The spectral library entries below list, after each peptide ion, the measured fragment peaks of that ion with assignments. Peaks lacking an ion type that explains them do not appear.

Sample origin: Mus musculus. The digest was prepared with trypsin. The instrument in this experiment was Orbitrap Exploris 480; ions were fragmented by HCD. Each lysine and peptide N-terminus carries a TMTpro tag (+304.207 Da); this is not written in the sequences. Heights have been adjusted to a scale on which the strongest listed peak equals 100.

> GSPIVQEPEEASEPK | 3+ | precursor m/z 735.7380
    199.109: 10 = internal-EP-CO
    209.093: 3 = internal-EP-H2O
    227.104: 22 = internal-EP
    228.136: 7 = internal-VQ
    230.115: 2 = internal-QE-CO
    240.099: 2 = internal-QE-H2O
    241.083: 6 = internal-EE-H2O
    258.110: 8 = internal-QE
    259.094: 3 = internal-EE
    274.692: 5 = y2²⁺
    305.216: 4 = whole tag
    312.121: 2 = internal-EEA-H2O
    330.131: 3 = internal-EEA
    330.208: 2 = y3-H2O²⁺
    338.136: 5 = internal-EPE-H2O
    356.147: 25 = internal-EPE
    357.179: 3 = internal-VQE
    362.238: 3 = b1
    421.275: 2 = a2
    427.185: 10 = internal-PEEA
    431.260: 3 = b2-H2O
    449.270: 19 = b2
    451.322: 12 = y1
    514.217: 2 = internal-PEEAS
    528.313: 2 = b3-H2O
    548.375: 100 = y2
    631.413: 14 = a4
    643.260: 2 = internal-PEEASE
    659.408: 68 = b4
    677.419: 5 = y3
    730.482: 6 = a5
    746.441: 2 = y4-H2O
    758.477: 41 = b5
    764.452: 15 = y4
    835.489: 8 = y5
    858.541: 2 = a6
    886.537: 20 = b6
    946.523: 2 = y6-H2O
    964.532: 3 = y6
    987.585: 5 = a7
    998.551: 2 = b7-NH3
    1015.580: 34 = b7
    1093.577: 2 = y7
    1190.629: 7 = y8
Reliability: firm

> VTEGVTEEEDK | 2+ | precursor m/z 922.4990
    305.216: 26 = whole tag
    376.290: 24 = a1
    404.286: 83 = b1
    451.323: 100 = y1
    505.334: 33 = b2
    566.350: 27 = y2
    634.379: 44 = b3
    691.399: 23 = b4
    790.469: 49 = b5
    824.439: 52 = y4
    953.485: 32 = y5
    1054.531: 41 = y6
    1149.609: 26 = b8
    1210.627: 31 = y8
    1393.678: 38 = b10
    1440.716: 51 = y10
Reliability: firm

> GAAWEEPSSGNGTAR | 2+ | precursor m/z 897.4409
    159.093: 6 = imm. W
    175.120: 33 = y1
    305.216: 12 = whole tag
    362.238: 17 = b1
    404.227: 8 = y4
    405.280: 13 = a2
    433.275: 24 = b2
    501.244: 7 = y5-NH3
    504.312: 32 = b3
    575.293: 8 = y6
    662.325: 11 = y7
    662.398: 11 = a4
    690.393: 17 = b4
    819.436: 24 = b5
    829.384: 13 = y9-NH3
    846.411: 100 = y9
    888.936: 12 = parent-NH3²⁺
    920.488: 6 = a6
    948.481: 41 = b6
    975.456: 42 = y10
    1086.484: 6 = y11-H2O
    1104.496: 18 = y11
    1290.579: 22 = y12
    1361.618: 14 = y13
    1362.621: 14 = y13 13C
    1432.653: 8 = y14
Reliability: good

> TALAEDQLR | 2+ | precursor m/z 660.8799
    157.109: 5 = y1-H2O
    158.093: 14 = y1-NH3
    175.120: 100 = y1
    271.179: 5 = y2-NH3
    288.204: 6 = y2
    305.216: 11 = whole tag
    316.115: 5 = internal-AED
    398.253: 7 = y3-H2O
    406.264: 14 = b1
    416.264: 82 = y3
    477.302: 17 = b2
    514.263: 6 = y4-NH3
    531.292: 24 = y4
    590.386: 21 = b3
    731.371: 12 = y6
    790.469: 10 = b5
    844.455: 6 = y7
    905.494: 20 = b6
    915.495: 13 = y8
    1033.557: 6 = b7
Reliability: firm

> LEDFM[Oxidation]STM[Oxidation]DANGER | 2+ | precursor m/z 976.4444
    158.093: 9 = y1-NH3
    175.120: 49 = y1
    305.216: 33 = whole tag
    390.305: 22 = a1
    418.300: 36 = b1
    458.202: 10 = y4-NH3
    546.266: 100 = y5
    547.344: 18 = b2
    661.292: 15 = y6
    662.371: 54 = b3
    781.446: 54 = a4
    809.442: 20 = b4
    845.381: 10 = y8-CH4SO
    892.479: 9 = b5-CH4SO
    932.413: 11 = y9-CH4SO
    944.445: 9 = parent-CH4SO²⁺
Reliability: firm

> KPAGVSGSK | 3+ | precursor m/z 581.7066
    226.120: 6 = internal-PAG
    305.216: 20 = whole tag
    369.264: 39 = b1²⁺
    417.791: 5 = b2²⁺
    451.322: 16 = y1
    453.309: 6 = b3²⁺
    481.821: 19 = b4²⁺
    503.800: 5 = y8²⁺
    531.356: 8 = b5²⁺
    538.356: 9 = y2
    574.871: 6 = b6²⁺
    575.703: 4 = parent-H2O³⁺
    595.377: 22 = y3
    682.410: 39 = y4
    709.526: 7 = a1
    737.521: 24 = b1
    781.479: 9 = y5
    838.501: 21 = y6
    909.537: 7 = y7
    988.586: 6 = y8-H2O
    1006.592: 100 = y8
Reliability: firm